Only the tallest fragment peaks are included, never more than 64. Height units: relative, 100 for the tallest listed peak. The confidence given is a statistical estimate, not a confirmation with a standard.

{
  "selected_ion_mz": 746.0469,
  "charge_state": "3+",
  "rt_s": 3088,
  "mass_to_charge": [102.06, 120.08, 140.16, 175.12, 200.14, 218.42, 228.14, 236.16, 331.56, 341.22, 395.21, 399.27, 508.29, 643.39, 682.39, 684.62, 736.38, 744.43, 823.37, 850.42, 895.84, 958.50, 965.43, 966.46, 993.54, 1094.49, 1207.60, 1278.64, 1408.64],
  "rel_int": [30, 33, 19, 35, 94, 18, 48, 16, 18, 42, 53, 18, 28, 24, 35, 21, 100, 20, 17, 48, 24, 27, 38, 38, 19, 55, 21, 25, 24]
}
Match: NLLGGNLFEALEDNPMLGYR - 0.99
Mods: none
Molecular formula: C99H154N26O31S
Theoretical neutral mass: 2235.0994 Da
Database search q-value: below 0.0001
Protein match: Phosphoenolpyruvate synthase (C3Y92_12885, A0A4P6HLI7)
Position in protein: 876-895
Observed mass: 2235.119 Da
Residues whose order the peaks leave open: N1-L2, G4-L7, F8-E9, E12-D13, P15-M16, G18-Y19
Identified fragments: 102.06 imm. E, 120.08 imm. F, 175.12 y1, 200.14 a2, 228.14 b2, 341.22 b3, 395.21 y3, 508.29 y4, 682.39 b7, 736.38 y6, 850.42 y7, 958.50 b9, 1094.49 y9, 1207.60 y10, 1278.64 y11

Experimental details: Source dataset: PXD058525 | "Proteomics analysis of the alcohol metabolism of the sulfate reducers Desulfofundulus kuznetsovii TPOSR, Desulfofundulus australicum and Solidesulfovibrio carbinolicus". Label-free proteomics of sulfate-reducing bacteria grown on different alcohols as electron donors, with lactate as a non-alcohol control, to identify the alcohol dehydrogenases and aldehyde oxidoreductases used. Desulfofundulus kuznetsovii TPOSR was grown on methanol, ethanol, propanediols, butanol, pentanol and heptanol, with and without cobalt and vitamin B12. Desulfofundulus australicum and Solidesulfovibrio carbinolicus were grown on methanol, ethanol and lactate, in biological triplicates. Conditions of this sample: material: cells; genotype: wild type; treatment: electron donor: ethanol; dose: 20 mM; medium: sulfate basal medium with cobalt and vitamin B12; time: mid-exponential phase. Digestion was done with trypsin. Which instrument and fragmentation? Orbitrap Exploris 480 and HCD.